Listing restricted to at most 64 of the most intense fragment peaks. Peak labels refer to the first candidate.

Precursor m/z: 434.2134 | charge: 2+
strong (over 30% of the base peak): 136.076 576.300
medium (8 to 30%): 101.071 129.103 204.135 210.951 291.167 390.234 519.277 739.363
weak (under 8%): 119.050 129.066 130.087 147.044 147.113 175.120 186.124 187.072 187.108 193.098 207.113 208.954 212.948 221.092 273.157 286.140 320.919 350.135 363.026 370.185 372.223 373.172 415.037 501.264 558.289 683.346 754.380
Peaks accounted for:
y1: 147.113
y2: 204.135
y3: 291.167
y4: 390.234
y5: 519.277
y6: 576.300
y7: 739.363
y7++: 370.185
b2: 129.066
y1-H2O: 129.103
y1-NH3: 130.087
y2-H2O: 186.124
y2-NH3: 187.108
y3-H2O: 273.157
y4-H2O: 372.223
y5-H2O: 501.264
y6-H2O: 558.289
a2: 101.071
int GE: 187.072
int YG-CO: 193.098
int YG: 221.092
int GEV: 286.140
int YGE: 350.135
int GEVS: 373.172
immonium Y: 136.076
Candidates:
#1 GAYGEVSGK (confidence 99%)
Mods: none | Share of listed intensity explained: 90% | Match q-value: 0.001 | Residues the ladder does not order: G1-A2

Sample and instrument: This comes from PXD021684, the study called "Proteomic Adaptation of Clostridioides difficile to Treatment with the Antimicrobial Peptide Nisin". Derived from Clostridioides difficile 630. Sonication lysis, membrane enrichment by ultracentrifugation with high-salt/carbonate washes, cytosolic supernatant; SDS-PAGE, lanes cut into slices, in-gel trypsin digestion; nanoLC C18 80 min gradient; cytosol on LTQ Orbitrap XL top5, membrane on Q Exactive top10. Sample conditions: strain: 630Δerm; genotype: wild type; material: cells; medium: brain heart infusion; treatment: none (control, before nisin); time: 0 min; extract: membrane fraction; method: Q Exactive, top10 DDA. The proteins underwent trypsin digestion. How were the ions fragmented? By HCD.